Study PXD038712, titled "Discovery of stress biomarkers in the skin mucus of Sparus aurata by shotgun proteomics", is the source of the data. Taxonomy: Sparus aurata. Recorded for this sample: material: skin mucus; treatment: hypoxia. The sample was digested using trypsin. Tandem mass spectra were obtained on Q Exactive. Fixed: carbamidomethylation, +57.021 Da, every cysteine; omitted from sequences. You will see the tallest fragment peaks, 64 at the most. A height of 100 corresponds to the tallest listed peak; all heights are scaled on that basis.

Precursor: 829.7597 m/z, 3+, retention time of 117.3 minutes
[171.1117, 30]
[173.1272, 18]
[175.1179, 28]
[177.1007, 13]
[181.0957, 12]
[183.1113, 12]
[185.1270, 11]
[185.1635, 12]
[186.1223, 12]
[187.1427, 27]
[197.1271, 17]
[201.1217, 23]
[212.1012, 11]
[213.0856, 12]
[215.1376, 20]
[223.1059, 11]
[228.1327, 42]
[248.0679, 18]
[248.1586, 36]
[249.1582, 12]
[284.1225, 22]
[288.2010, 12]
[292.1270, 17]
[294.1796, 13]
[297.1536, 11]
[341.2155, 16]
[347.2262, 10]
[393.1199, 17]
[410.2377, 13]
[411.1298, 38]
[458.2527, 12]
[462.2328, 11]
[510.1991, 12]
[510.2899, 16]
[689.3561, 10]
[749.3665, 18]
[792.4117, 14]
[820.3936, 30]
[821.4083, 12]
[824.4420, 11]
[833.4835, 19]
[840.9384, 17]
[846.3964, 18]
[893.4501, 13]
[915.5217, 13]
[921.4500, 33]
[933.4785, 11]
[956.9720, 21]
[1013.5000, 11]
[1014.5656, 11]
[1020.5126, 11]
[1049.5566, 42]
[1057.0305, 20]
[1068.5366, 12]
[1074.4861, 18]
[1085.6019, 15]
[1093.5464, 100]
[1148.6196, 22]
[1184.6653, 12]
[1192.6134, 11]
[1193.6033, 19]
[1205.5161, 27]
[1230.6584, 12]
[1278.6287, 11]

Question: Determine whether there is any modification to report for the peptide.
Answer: No, nothing to report.

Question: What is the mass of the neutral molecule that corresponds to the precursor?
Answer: M = (m/z − 1.00728) × 3 = 2486.257 Da.

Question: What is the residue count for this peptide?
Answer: Peptide length = 25 residues.

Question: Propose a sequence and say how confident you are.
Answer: GLGFSIAGGVGNQHVPGDNSIYVTK (confidence 99%)

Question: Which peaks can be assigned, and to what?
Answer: y10 at 1093.5464, b3 at 228.1327, y2 at 248.1586, y18^2 at 921.4500, b2 at 171.1117, y19^2 at 956.9720, y21^2 at 1057.0305, int(GFS) at 292.1270, y4 at 510.2899, y7 at 824.4420, b12-17 at 1013.5000, b5 at 462.2328, y11 at 1192.6134, y3 at 347.2262

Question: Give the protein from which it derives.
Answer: Disks large homolog 1 (LOC115590749, A0A671YPS3), residues 546 to 570 (not unique: other genes encoding it, 1).